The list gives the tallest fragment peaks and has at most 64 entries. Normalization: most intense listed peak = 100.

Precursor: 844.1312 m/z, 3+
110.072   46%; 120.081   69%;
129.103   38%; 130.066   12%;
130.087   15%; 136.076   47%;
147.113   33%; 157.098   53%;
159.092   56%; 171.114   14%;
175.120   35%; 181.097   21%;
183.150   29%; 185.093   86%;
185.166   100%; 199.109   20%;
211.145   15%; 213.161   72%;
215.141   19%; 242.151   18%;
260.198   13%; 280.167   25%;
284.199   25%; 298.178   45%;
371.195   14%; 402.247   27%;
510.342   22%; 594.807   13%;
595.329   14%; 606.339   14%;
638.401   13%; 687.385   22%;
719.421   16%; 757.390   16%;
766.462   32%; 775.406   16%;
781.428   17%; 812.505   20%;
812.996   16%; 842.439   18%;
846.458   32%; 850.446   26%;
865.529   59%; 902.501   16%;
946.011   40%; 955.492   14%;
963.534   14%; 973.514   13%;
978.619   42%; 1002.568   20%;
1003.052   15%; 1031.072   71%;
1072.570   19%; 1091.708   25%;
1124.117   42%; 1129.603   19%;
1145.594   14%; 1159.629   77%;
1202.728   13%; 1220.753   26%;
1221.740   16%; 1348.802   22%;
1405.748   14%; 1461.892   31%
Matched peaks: 175.120 is y1 +R | 402.247 is y3 +NI | 687.385 is y6 +GID | 850.446 is y7 +Y | 963.534 is y8 +L | 1405.748 is y12 | 781.428 is y13(2+) +R | 902.501 is y15(2+) +LE | 946.011 is y16(2+) +S | 1002.568 is y17(2+) +L | 1031.072 is y18(2+) +G | 1124.117 is y19(2+) +W | 1159.629 is y20(2+) +A | 213.161 is b2 +VI | 284.199 is b3 +A | 595.329 is y10-H2O(2+) | 185.166 is a2 | 136.076 is immonium Y | 159.092 is immonium W
Match: VIAWGLSLERPTMILYGIDNIR
Estimated confidence: 99%
Other possibilities: none
Theoretical neutral mass: 2529.3778 Da
Mass error: -2.4 ppm
Matched intensity: 39%
Bonds covered: 13 of 21
Neutral mass: 2529.372 Da

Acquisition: Digestion was done with trypsin. Ion dissociation was performed by HCD.